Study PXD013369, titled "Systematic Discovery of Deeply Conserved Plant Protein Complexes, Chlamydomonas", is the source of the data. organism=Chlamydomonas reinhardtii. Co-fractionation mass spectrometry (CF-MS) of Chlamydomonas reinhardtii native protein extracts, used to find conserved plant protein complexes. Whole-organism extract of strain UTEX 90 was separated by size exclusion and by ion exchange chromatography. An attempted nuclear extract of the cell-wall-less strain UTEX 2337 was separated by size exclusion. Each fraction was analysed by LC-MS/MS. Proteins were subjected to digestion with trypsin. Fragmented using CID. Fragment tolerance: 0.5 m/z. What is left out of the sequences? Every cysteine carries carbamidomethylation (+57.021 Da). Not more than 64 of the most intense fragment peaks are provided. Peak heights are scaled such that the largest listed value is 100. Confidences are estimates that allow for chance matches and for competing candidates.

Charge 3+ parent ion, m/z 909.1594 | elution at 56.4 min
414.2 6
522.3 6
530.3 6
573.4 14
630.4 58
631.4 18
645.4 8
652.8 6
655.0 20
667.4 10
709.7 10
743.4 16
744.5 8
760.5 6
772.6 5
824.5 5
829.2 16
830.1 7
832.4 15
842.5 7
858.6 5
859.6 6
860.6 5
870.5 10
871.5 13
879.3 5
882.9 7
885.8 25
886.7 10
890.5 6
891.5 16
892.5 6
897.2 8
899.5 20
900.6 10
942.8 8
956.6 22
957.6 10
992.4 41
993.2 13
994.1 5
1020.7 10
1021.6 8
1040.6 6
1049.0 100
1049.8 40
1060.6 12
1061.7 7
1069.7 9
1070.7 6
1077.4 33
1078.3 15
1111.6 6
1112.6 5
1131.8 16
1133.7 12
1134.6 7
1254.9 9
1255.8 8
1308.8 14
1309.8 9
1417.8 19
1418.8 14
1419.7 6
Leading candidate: QDILLHPCDVLIPAAIGGVIGPEEAK, probability 0.90
Precursor error: +1.6 ppm
Share of listed intensity explained: 59%
Cleavages seen: 10 of 25
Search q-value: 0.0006
Protein: Glutamate dehydrogenase (CHLRE_05g232150v5, A0A2K3DS23)
Organism: Chlamydomonas reinhardtii
Order not fixed by the main ion series: Q1-L11, P13-A15, P22-E24, A25-K26
Ions assigned: 573.4 y5+; 630.4 y6+; 631.4 y6+ 13C; 652.8 b11++; 655.0 y14++; 743.4 y7+; 744.5 y7+ 13C; 824.5 y8-H2O+; 829.2 b15++; 842.5 y8+; 885.8 b16++; 899.5 y9+; 900.6 y9+ 13C; 942.8 b18++; 956.6 y10+; 957.6 y10+ 13C; 992.4 b19++; 1049.0 b20++; 1069.7 y11+; 1070.7 y11+ 13C; 1077.4 b21++; 1254.9 b24++; 1308.8 y14+; 1309.8 y14+ 13C; 1417.8 b12+; 1418.8 b12+ 13C